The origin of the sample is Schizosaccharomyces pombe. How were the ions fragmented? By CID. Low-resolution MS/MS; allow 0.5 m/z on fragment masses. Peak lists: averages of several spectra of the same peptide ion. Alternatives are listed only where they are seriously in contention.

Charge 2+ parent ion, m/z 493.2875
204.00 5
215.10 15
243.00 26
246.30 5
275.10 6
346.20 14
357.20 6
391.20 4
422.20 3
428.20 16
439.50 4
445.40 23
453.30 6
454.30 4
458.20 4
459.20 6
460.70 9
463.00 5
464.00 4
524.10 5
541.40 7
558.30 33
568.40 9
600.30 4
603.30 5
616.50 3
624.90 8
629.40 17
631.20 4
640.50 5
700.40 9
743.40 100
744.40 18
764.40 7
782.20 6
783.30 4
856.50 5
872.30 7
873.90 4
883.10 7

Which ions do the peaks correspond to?
y2 +GK = 204.00 | y3 +A = 275.10 | y4 +A = 346.20 | y5 +V = 445.40 | y6 +I = 558.30 | y7 +A = 629.40 | y8 +N = 743.40 | b2 +LE = 243.00 | b3 +N = 357.20 | b4 +A = 428.20 | b6 +IV = 640.50 | b8-H2O = 764.40 | a2 = 215.10 | y8 isotope = 744.40

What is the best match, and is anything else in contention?
* LENAIVAAGK: 0.99

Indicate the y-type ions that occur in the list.
y2, y3, y4, y5, y6, y7 and y8.